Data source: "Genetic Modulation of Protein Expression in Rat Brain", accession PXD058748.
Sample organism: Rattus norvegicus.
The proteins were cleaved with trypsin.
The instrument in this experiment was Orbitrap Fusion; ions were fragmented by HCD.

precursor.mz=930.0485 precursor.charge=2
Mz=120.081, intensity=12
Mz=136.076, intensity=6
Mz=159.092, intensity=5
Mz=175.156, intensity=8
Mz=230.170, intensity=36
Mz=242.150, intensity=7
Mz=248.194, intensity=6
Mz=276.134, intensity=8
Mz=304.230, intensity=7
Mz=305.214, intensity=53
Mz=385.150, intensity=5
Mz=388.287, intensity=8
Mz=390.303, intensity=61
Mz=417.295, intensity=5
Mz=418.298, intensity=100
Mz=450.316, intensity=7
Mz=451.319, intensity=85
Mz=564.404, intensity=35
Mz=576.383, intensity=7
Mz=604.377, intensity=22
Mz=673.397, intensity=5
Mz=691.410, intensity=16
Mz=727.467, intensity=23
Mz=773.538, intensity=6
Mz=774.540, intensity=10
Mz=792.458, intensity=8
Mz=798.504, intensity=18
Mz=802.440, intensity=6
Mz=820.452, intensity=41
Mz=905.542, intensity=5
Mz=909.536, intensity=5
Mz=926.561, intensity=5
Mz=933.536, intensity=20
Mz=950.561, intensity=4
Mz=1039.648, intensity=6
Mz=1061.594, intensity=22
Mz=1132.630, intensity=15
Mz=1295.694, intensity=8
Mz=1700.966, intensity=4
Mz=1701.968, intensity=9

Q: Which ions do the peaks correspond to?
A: 451.319 y1 +K(+304.21) | 564.404 y2 +I | 727.467 y3 +Y | 798.504 y4 +A | 926.561 y5 +Q | 1039.648 y6 +L | 418.298 b1 +(+304.21)-I | 604.377 b2 +W | 691.410 b3 +S | 820.452 b4 +E | 933.536 b5 +L | 1061.594 b6 +Q | 1132.630 b7 +A | 1295.694 b8 +Y | 909.536 y5-NH3 | 673.397 b3-H2O | 802.440 b4-H2O | 390.303 a1 | 576.383 a2 | 792.458 a4 | 905.542 a5 | 242.150 internal-LQ | 136.076 Y immonium | 159.092 W immonium | 305.214 whole tag

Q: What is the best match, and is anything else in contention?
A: {"(+304.21)-IWSELQAYIK(+304.21)": 0.99}

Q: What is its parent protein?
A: Adenylyl cyclase-associated protein 2 (Cap2, P52481), residues 192 to 201.

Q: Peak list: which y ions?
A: y1, y2, y3, y4, y5 and y6.

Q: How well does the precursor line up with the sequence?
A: The deviation from the calculated m/z of 930.0498 is -1.4 ppm.

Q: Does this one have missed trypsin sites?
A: No.